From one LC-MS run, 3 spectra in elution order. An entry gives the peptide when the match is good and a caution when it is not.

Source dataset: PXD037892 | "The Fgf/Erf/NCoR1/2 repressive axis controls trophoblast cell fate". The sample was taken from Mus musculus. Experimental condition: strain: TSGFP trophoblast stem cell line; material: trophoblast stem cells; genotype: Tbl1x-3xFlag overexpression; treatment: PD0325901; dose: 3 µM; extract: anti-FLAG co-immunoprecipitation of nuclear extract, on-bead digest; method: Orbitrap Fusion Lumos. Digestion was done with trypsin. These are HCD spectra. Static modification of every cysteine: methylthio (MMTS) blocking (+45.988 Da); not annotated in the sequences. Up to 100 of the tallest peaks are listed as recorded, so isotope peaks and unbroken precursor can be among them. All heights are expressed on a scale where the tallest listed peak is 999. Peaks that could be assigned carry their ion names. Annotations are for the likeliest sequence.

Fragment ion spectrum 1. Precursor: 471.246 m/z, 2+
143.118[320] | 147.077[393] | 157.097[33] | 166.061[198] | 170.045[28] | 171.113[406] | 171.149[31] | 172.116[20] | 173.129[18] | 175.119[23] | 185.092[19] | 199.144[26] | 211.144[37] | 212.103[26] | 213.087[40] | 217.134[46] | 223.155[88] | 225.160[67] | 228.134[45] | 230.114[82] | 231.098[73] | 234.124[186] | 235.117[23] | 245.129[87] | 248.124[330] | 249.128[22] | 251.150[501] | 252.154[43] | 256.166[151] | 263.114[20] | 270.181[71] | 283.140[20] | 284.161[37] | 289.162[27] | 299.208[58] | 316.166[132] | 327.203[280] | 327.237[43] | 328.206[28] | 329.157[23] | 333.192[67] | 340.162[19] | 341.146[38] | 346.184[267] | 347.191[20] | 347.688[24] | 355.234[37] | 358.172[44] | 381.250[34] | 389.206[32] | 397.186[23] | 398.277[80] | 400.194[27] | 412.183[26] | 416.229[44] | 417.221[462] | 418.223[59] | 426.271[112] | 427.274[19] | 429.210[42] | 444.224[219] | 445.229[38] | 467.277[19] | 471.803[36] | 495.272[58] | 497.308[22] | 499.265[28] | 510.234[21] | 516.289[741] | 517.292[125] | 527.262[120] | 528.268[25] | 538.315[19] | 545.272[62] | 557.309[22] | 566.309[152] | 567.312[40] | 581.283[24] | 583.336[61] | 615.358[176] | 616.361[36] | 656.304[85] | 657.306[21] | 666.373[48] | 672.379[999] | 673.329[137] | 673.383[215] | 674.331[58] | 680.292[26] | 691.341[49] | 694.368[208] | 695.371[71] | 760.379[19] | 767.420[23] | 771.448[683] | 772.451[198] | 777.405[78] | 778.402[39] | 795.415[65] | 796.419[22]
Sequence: no reliable match

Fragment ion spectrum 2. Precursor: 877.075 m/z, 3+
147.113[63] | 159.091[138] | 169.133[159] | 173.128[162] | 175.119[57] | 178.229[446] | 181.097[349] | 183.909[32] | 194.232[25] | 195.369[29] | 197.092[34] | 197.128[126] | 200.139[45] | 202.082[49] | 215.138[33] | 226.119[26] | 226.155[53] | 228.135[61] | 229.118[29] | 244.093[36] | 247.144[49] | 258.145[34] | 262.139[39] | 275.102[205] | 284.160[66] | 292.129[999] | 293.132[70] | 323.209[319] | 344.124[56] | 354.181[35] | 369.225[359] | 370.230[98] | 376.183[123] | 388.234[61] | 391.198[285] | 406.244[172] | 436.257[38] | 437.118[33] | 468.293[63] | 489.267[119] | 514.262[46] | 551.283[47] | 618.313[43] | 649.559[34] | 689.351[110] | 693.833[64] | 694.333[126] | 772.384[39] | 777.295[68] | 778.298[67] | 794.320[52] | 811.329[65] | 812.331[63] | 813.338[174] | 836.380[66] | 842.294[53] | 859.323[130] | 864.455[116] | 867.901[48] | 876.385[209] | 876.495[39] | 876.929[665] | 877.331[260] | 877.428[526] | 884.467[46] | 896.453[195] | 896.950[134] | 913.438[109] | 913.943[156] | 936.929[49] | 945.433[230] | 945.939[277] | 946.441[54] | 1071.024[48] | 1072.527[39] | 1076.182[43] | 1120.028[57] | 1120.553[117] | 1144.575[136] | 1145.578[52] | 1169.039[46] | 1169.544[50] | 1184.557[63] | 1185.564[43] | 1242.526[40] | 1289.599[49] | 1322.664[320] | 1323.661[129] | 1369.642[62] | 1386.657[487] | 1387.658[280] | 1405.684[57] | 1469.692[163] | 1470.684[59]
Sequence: unknown

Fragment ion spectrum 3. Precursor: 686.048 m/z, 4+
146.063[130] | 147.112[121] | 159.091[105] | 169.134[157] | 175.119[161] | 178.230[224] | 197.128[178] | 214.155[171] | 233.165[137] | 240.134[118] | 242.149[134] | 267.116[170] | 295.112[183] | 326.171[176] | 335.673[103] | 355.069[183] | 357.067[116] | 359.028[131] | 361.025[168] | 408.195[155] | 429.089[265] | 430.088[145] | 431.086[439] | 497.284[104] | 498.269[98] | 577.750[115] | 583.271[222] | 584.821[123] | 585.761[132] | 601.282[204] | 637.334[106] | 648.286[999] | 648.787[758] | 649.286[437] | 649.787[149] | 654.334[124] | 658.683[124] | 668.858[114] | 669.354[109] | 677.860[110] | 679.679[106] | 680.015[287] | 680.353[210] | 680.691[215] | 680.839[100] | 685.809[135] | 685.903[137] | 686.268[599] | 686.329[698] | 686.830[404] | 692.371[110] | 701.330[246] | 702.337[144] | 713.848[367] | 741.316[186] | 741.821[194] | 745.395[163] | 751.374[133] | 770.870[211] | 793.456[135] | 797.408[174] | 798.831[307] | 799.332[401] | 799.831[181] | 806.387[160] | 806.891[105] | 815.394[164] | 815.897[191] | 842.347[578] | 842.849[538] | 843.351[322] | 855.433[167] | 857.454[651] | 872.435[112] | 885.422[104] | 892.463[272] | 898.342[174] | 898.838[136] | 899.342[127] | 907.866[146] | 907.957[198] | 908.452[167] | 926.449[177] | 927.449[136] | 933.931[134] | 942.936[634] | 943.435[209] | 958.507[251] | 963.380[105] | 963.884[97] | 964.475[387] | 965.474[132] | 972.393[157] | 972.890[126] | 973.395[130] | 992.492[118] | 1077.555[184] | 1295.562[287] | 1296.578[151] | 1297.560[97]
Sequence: unknown